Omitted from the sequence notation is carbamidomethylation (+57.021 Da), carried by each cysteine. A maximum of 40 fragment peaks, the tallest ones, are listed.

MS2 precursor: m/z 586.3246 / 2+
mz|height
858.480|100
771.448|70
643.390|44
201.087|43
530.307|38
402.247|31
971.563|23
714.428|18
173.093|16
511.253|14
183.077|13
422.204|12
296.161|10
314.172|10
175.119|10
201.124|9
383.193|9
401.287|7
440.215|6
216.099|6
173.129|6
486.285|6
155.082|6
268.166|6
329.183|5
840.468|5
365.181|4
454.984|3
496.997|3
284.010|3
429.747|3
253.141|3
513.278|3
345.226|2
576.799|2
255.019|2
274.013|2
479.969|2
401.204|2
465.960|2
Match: EALSGALQGGLR
ID confidence: very high, 99%
Modifications: none
Elemental formula: C49H86N16O17
Calculated monoisotopic mass: 1170.6357 Da
Explained intensity: 90%
Bond coverage: 9 of 11
Species: Homo sapiens
Measured neutral mass: 1170.635 Da
Order taken from the database: E1-A2, G10-L11
Annotated peaks:
175.12 → y1
345.23 → y3
402.25 → y4
530.31 → y5
643.39 → y6
714.43 → y7
771.45 → y8
858.48 → y9
429.75 → y9++
971.56 → y10
486.29 → y10++
201.09 → b2
314.17 → b3
401.20 → b4
513.28 → y5-NH3
840.47 → y9-H2O
183.08 → b2-H2O
296.16 → b3-H2O
383.19 → b4-H2O
440.22 → b5-H2O
511.25 → b6-H2O
173.09 → a2
173.13 → int(LS-CO)
201.12 → int(LS)
216.10 → int(SGA)
329.18 → int(ALSG)

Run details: Organism: Homo sapiens. The digestion used trypsin. Fragmented by HCD.